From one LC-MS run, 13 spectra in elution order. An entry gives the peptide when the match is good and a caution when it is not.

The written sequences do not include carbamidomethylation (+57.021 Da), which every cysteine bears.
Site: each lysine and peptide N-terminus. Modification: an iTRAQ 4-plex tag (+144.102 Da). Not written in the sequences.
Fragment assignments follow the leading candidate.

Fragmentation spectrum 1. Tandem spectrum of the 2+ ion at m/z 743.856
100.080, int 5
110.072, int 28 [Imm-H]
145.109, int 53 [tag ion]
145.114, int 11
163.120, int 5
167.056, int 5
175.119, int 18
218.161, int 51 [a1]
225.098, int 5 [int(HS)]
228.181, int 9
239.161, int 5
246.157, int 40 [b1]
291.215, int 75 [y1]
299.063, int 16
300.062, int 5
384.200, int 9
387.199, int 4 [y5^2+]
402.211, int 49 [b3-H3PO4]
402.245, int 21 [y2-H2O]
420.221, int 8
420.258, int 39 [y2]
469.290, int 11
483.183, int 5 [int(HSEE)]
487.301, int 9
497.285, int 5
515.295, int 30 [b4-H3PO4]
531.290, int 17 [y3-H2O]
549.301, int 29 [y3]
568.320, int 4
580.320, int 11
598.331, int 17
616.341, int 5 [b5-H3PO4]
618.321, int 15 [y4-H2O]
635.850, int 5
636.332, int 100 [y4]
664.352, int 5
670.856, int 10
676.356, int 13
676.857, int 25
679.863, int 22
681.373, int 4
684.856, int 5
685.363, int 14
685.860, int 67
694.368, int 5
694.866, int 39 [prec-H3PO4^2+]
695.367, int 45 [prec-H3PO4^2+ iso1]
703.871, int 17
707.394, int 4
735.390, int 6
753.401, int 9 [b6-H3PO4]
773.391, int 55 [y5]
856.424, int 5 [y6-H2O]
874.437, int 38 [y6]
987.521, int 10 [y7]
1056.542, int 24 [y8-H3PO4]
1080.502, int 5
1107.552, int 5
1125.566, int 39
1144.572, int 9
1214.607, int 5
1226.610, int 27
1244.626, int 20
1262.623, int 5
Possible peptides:
1. TSS(ph)LTHSEEK (confidence 0.85)
2. TS(ph)SLTHSEEK (confidence 0.10)
These differ only in where the modification sits.
Explained intensity: 63%

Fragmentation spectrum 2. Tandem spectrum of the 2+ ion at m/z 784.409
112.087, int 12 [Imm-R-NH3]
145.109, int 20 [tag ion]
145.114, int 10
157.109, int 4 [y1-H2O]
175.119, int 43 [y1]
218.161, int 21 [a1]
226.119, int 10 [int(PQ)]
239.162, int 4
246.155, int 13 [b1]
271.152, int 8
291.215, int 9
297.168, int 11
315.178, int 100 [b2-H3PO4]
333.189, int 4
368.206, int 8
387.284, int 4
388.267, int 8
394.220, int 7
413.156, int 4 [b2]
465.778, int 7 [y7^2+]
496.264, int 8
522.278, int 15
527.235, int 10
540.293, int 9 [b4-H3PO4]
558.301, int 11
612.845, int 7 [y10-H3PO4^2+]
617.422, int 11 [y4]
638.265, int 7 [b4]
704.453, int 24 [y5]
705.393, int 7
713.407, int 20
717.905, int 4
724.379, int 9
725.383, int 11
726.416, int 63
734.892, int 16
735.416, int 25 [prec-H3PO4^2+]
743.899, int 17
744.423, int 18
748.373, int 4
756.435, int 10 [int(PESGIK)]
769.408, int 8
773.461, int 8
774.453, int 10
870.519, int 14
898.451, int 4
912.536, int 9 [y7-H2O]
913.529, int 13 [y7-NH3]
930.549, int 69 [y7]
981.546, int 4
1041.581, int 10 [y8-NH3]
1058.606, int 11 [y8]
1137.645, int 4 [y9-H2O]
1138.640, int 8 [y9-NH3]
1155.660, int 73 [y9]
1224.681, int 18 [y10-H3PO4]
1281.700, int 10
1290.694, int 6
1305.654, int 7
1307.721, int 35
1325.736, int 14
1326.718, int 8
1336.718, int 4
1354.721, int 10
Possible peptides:
1. TS(ph)PQPESGIKR (confidence 0.99)
Explained intensity: 56%

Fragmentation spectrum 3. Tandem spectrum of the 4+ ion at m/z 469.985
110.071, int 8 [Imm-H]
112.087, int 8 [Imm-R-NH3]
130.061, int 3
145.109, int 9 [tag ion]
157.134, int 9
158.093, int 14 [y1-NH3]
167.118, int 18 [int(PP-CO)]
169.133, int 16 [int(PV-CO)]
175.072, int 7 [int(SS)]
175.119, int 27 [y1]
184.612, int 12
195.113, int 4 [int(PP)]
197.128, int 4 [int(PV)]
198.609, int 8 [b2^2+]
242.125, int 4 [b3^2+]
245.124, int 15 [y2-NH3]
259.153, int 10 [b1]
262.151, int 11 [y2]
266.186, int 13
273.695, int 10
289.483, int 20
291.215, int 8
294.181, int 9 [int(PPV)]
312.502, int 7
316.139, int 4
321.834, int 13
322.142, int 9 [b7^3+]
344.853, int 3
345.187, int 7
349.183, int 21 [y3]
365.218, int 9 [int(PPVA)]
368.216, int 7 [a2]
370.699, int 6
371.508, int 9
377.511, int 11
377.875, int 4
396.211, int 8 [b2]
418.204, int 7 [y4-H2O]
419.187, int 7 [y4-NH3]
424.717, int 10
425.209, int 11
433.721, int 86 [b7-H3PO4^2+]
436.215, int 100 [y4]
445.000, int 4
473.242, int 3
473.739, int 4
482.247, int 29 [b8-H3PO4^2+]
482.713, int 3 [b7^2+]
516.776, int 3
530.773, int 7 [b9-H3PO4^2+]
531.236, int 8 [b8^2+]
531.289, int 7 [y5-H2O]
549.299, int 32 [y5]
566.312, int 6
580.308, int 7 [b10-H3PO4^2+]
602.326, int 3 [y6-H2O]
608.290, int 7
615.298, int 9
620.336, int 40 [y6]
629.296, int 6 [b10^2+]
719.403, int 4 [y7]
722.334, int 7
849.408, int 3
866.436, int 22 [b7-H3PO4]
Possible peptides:
1. NHSGSRT(ph)PPVALSSSR (confidence 0.60)
2. NHS(ph)GSRTPPVALSSSR (confidence 0.25)
3. NHSGS(ph)RTPPVALSSSR (confidence 0.15)
These differ only in where the modification sits.

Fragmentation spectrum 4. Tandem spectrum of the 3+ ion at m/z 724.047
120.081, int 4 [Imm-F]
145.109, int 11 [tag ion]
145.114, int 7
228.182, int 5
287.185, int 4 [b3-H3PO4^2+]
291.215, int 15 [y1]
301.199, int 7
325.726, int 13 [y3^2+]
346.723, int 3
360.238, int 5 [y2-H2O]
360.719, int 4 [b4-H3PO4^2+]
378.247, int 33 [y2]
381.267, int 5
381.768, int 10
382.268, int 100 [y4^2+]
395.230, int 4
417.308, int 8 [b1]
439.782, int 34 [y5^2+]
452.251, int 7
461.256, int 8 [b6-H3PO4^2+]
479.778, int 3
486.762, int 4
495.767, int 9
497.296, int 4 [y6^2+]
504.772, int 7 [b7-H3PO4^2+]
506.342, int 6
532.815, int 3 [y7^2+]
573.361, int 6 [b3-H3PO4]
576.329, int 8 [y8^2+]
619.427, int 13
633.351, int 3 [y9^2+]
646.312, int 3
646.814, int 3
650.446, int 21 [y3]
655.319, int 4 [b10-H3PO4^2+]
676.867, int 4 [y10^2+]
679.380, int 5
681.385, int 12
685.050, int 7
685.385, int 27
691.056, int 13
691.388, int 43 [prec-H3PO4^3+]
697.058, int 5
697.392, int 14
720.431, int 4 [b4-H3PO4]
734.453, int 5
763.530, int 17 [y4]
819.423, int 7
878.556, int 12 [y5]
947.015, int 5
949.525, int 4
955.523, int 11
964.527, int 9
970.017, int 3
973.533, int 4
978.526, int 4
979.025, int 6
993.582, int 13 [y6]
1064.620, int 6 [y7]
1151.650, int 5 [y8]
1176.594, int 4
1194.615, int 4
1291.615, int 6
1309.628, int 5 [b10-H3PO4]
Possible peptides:
1. KSS(ph)FSNSADDIKSK (confidence 0.60)
2. KS(ph)SFSNSADDIKSK (confidence 0.40)
These differ only in where the modification sits.

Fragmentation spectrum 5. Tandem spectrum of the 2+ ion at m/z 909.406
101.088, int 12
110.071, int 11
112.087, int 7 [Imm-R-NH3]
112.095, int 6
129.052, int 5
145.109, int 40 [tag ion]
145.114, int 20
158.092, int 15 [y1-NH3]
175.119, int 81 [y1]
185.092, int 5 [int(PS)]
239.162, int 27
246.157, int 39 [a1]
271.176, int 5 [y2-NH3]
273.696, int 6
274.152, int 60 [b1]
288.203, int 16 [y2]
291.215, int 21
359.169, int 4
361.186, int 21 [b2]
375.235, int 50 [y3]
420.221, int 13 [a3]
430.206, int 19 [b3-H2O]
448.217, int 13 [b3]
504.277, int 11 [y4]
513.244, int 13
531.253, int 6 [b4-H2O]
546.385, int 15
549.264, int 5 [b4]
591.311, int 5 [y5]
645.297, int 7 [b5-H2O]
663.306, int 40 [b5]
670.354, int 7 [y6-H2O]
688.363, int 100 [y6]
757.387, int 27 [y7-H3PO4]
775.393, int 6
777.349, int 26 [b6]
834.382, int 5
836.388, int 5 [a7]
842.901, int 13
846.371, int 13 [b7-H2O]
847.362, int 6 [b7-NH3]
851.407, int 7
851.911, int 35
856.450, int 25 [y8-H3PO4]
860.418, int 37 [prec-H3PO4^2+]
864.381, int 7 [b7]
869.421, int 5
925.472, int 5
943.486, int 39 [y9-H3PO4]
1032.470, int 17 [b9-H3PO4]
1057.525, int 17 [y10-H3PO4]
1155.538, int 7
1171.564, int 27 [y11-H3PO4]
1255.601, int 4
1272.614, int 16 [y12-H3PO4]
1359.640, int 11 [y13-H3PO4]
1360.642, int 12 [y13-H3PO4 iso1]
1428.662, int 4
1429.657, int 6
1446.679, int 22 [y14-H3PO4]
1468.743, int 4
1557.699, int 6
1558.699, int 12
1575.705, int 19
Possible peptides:
1. ESSTNNSVS(ph)PSESLR (confidence 0.99)
Explained intensity: 76%

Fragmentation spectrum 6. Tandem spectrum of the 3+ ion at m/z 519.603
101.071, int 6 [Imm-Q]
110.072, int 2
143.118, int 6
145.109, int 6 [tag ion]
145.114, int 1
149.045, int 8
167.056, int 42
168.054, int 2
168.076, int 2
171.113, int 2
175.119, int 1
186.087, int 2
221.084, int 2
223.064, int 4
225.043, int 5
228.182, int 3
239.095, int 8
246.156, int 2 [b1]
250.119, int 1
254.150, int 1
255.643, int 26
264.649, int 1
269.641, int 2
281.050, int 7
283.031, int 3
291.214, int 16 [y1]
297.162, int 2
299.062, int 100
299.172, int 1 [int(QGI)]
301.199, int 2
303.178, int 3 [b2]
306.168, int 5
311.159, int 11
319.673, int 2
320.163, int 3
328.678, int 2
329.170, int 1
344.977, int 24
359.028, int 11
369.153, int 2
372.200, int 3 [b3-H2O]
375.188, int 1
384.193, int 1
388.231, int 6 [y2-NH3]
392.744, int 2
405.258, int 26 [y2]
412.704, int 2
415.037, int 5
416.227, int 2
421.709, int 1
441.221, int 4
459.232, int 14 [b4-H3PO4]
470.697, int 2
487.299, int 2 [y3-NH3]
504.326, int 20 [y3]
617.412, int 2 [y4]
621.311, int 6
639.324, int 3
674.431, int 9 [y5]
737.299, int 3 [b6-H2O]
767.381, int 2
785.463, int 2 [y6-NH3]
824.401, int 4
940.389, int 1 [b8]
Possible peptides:
1. TGSS(ph)PTQGIVNK (confidence 0.65)
2. TGS(ph)SPTQGIVNK (confidence 0.30)
These differ only in where the modification sits.

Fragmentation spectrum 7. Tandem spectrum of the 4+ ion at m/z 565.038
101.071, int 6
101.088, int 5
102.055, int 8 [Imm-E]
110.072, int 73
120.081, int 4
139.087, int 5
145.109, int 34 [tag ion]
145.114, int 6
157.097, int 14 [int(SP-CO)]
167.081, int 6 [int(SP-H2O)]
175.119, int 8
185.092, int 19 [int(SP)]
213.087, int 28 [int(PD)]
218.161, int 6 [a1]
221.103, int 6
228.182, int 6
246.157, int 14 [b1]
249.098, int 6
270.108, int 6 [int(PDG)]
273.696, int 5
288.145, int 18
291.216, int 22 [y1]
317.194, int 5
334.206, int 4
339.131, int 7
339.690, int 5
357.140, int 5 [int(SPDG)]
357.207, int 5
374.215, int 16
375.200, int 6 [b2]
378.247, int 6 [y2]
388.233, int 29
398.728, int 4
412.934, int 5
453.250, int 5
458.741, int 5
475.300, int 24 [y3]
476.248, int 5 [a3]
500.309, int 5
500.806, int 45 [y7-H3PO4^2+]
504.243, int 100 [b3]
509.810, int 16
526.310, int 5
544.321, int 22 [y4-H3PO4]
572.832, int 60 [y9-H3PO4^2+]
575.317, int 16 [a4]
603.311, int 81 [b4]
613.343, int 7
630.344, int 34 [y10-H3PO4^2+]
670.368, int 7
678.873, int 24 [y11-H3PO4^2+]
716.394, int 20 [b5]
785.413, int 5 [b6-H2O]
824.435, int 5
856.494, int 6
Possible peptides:
1. TEEVLSPDGSPSKS(ph)PSK (confidence 0.60)
2. TEEVLSPDGS(ph)PSKSPSK (confidence 0.35)
3. TEEVLSPDGSPS(ph)KSPSK (confidence 0.05)
These differ only in where the modification sits.

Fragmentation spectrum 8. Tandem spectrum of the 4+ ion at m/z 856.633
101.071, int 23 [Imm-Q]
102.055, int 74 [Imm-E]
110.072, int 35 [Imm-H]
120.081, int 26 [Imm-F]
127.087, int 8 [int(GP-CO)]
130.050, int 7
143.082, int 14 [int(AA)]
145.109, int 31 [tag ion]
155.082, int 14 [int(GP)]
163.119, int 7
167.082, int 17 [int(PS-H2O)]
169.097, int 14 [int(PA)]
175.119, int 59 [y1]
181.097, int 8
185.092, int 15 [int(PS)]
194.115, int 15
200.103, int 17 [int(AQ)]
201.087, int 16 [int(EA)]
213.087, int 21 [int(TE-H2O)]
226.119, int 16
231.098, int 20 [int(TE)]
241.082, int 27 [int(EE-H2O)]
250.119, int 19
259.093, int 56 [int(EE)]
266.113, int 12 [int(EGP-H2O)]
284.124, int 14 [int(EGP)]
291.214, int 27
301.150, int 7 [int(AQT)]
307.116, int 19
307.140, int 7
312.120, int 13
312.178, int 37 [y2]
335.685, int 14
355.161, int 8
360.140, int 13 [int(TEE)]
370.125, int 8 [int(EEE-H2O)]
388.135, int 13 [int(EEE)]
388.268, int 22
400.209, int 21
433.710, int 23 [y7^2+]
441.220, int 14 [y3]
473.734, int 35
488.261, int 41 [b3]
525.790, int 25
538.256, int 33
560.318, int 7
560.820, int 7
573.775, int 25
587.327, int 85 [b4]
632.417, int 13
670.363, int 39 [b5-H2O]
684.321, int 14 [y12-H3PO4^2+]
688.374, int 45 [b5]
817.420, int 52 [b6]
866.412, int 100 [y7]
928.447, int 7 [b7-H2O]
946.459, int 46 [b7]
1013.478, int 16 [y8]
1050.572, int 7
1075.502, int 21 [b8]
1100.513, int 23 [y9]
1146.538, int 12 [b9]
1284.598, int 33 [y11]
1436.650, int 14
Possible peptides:
1. QSQVTEEEAAAAQTEGPST(ph)PSSFPAQEEHR (confidence 0.90)
Explained intensity: 76%

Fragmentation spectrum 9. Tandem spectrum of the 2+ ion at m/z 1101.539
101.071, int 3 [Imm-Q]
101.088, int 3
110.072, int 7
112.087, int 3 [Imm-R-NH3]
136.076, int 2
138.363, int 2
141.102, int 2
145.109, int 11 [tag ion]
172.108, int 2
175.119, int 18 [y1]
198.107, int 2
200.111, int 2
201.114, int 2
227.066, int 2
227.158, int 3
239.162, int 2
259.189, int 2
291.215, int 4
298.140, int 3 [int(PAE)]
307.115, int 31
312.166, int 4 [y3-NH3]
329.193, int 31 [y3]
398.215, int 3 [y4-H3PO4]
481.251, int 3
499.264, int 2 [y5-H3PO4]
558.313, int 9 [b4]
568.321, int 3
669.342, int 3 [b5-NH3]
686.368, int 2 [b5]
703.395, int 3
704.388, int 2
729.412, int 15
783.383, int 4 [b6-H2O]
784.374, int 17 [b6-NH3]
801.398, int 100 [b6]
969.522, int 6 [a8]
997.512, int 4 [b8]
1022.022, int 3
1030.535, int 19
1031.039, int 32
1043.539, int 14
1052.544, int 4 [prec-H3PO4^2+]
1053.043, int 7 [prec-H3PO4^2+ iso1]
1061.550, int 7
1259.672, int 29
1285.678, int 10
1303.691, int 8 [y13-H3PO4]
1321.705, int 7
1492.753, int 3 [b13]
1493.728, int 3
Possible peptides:
1. RAGEQDPVPTPAELTS(ph)PGR (confidence 0.95)
Explained intensity: 53%

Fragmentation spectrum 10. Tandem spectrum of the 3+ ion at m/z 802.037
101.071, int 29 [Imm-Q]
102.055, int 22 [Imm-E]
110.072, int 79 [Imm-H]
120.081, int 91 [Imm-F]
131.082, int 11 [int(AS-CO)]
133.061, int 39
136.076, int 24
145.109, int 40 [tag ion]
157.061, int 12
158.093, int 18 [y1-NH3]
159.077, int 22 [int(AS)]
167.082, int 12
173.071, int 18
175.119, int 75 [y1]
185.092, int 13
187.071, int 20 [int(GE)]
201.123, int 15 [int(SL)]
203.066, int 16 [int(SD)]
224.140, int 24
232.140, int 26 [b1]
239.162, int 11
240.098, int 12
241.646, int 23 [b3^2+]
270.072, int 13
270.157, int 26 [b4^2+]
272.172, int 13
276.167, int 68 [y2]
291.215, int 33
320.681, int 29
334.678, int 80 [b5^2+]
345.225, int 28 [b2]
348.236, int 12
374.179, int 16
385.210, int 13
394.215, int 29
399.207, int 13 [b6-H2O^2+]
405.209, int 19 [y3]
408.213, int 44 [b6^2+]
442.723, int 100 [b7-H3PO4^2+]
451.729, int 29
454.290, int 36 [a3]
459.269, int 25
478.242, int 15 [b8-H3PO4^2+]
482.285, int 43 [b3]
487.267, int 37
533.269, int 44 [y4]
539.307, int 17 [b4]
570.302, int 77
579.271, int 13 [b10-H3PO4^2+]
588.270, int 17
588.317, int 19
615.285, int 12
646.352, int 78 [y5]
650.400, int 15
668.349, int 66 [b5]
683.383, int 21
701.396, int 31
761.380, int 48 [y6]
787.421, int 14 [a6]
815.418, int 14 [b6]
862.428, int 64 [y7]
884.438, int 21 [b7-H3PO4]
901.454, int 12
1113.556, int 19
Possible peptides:
1. SLHGEFS(ph)ASDSSLTDIQETR (confidence 0.50)
2. SLHGEFSAS(ph)DSSLTDIQETR (confidence 0.15)
3. SLHGEFSASDS(ph)SLTDIQETR (confidence 0.15)
4. SLHGEFSASDSS(ph)LTDIQETR (confidence 0.10)
These differ only in where the modification sits.

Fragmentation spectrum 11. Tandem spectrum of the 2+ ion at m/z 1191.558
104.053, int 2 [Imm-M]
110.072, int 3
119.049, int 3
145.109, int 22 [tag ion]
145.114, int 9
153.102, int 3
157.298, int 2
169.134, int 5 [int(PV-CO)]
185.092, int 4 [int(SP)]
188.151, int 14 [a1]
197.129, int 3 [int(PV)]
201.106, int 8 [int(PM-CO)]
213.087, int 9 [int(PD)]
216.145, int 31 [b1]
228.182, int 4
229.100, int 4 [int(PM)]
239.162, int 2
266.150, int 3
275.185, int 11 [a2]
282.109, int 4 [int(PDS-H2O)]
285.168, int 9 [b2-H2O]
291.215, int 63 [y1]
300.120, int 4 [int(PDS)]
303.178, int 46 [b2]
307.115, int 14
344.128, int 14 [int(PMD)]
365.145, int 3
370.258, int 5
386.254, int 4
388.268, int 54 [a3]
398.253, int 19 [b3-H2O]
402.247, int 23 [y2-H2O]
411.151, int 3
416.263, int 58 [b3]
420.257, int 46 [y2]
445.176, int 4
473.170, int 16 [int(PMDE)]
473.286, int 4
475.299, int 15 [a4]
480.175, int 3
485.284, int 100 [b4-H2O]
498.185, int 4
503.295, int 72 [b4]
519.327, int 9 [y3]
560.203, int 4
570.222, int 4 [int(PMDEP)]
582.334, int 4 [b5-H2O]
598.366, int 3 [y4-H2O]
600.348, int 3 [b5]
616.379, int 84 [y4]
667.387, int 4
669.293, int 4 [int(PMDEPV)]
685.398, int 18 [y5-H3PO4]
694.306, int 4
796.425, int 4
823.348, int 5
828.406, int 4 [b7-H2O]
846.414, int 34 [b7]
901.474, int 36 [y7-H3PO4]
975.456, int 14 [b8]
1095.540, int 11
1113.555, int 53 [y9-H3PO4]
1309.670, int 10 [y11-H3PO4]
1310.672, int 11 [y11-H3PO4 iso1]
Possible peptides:
1. ASLSPMDEPVPDSES(ph)PVEK (confidence 0.98)
Explained intensity: 90%

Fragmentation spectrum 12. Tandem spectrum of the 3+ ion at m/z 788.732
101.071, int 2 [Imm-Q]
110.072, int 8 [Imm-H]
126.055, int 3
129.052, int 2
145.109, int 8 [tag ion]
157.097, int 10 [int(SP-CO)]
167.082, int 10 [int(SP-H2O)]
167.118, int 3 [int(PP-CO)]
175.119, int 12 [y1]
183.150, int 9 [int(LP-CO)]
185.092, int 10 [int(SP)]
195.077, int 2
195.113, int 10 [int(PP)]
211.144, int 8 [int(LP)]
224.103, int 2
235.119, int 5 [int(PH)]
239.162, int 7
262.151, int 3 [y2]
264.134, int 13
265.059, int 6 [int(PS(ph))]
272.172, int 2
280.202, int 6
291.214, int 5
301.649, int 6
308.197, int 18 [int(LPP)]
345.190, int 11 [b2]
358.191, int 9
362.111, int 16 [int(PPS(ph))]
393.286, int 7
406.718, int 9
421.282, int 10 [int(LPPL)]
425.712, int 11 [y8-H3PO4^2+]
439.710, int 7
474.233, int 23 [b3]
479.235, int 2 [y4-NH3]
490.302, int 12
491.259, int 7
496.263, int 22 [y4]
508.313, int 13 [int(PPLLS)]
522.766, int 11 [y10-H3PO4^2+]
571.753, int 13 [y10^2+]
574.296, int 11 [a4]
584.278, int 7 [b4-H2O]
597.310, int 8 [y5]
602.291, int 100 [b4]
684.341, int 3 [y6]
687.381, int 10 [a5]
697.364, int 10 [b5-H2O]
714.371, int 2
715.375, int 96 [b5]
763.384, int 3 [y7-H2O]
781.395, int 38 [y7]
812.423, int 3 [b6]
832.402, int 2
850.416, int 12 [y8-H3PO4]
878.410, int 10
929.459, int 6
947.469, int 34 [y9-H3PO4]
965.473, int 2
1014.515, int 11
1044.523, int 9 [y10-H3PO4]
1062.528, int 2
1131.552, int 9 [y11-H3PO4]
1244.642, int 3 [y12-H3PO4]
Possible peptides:
1. AEEQLPPLLSPPS(ph)PSTPHSR (confidence 0.99)
Explained intensity: 82%

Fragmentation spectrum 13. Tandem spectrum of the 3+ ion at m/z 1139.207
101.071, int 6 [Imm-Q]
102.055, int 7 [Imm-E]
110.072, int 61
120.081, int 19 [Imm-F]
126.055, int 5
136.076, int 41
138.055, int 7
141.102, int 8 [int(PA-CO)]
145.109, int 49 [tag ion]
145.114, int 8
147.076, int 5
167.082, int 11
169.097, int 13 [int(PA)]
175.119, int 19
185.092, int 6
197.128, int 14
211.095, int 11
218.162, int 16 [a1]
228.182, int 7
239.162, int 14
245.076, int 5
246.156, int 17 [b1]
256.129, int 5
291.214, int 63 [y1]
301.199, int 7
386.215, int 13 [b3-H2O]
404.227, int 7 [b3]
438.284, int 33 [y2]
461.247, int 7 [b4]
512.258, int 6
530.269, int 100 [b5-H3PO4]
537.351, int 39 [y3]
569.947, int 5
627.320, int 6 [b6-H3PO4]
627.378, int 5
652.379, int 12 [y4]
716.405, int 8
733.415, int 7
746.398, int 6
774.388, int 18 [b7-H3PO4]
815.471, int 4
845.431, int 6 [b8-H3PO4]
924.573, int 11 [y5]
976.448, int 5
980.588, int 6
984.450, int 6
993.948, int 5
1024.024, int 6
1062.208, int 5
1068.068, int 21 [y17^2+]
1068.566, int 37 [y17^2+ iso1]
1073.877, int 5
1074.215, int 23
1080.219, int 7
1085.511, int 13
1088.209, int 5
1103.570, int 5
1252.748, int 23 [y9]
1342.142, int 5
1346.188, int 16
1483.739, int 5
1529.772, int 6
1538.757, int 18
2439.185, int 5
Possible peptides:
1. TGTGS(ph)PFAGNS(ph)PAREGEQDAGSLKDVFK (confidence 0.99)
Explained intensity: 56%

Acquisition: The material is from Mus musculus. The study asks how type I interferon (IFN-α) changes protein phosphorylation in the brain. Primary mouse microglia and astrocytes were treated with IFN-α for 0, 5, 15 and 30 min, and cerebella of transgenic GIFN39 mice with brain-targeted IFN-α production were compared with wild-type mice. Conditions were multiplexed with isobaric labels, and peptides were split into phospho-enriched and non-phosphorylated populations with HILIC fractionation. The enzyme used for digestion was trypsin. Tandem mass spectra were obtained on Q Exactive.